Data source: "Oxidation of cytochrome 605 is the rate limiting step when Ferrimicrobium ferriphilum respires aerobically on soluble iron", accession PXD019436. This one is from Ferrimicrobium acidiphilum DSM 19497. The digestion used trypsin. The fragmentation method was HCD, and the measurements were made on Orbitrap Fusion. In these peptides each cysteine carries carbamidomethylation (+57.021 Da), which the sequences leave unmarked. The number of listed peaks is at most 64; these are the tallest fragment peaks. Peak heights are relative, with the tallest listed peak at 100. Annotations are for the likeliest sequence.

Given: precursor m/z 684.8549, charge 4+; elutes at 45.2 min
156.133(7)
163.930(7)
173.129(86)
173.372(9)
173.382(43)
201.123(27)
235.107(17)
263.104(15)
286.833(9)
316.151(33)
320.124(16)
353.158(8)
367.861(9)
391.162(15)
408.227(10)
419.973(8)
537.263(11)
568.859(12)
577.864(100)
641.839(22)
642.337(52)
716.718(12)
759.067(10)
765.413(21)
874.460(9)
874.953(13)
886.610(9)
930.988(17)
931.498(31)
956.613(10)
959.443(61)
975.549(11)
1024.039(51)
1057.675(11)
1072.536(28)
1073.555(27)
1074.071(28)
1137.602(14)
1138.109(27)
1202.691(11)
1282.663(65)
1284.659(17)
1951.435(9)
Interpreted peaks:
408.227 → y4
642.337 → y6 +PH
959.443 → y9 +GEM
1072.536 → y10 +I
1282.663 → y12 +PI
641.839 → y12^2
874.460 → y16^2
930.988 → y17^2 +I
1024.039 → y18^2 +W
1073.555 → y19^2 +V
1137.602 → y21^2 +GA
201.123 → b2 +SL
316.151 → b3 +D
173.129 → a2
235.107 → internal-DF-CO
263.104 → internal-DF
320.124 → internal-DFG
353.158 → internal-NTH
391.162 → internal-DFGA
931.498 → y17^2 iso1
1138.109 → y21^2 iso1
Best candidate: SLDFGAVWINTHIPIIGEMPHGGFK (very strong, 99%)
Modifications: none; Elemental formula: C128H190N32O33S; Precursor mass error: +0.4 ppm; Matched intensity: 63%; Cleavages seen: 12 of 24; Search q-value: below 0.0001; From protein: Gamma-aminobutyraldehyde dehydrogenase (prr, A0A0D8FY51); Species: Ferrimicrobium acidiphilum; Measured neutral mass: 2735.390 Da; Residues the ladder does not order: S1-L2, G5-A6, N10-I13, P14-I15, G17-M19, P20-H21, G22-K25